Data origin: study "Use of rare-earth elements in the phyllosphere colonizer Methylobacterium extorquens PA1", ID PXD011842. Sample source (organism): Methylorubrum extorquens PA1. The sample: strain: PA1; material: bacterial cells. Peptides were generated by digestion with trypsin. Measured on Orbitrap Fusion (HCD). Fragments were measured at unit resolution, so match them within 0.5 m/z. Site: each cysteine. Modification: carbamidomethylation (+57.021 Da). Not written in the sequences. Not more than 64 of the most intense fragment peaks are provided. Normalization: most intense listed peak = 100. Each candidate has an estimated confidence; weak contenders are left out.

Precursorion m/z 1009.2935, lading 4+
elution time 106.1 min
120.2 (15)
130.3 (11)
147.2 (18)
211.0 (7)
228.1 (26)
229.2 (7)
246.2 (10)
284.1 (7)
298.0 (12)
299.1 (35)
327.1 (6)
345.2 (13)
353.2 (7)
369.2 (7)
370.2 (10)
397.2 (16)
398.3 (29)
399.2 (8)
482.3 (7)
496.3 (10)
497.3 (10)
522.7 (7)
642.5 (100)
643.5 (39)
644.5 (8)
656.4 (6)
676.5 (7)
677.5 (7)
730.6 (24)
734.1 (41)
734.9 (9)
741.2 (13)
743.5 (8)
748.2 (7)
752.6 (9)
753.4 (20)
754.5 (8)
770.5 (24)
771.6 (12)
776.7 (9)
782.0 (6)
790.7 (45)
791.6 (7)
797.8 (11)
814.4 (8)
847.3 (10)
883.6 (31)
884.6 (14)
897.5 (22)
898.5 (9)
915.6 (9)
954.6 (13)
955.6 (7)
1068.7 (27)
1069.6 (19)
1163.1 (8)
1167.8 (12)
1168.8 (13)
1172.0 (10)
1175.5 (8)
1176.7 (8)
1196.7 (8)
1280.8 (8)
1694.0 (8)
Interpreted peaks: y1 at 147.2, y2 at 246.2, y3 at 345.2, y6 at 642.5, y7 at 770.5, y8 at 883.6, y9 at 954.6, y10 at 1068.7, y11 at 1167.8, y12 at 1280.8, y21^2+ at 1172.0, b2 at 228.1, b3 at 299.1, b4 at 398.3, b5 at 497.3, b13^2+ at 676.5, b14^2+ at 734.1, b15^2+ at 790.7, b16^2+ at 847.3, y7-NH3 at 753.4, a4 at 370.2, F immonium at 120.2, b4 isotope at 399.2, y6 isotope at 643.5, y7-NH3 isotope at 754.5, y7 isotope at 771.6, y8 isotope at 884.6, y9 isotope at 955.6, y10 isotope at 1069.6
Match: VQAVVGELQGEKIDIIPWSEDQATFIVNALQPAEVVK, secure
PTMs: none | Theoretical neutral mass: 4033.1412 Da | Mass error: +0.9 ppm | Bonds covered: 18 of 36 | Species: Methylorubrum extorquens | Residues the ladder does not order: V1-Q2, G6-I13, P17-F25, P32-E34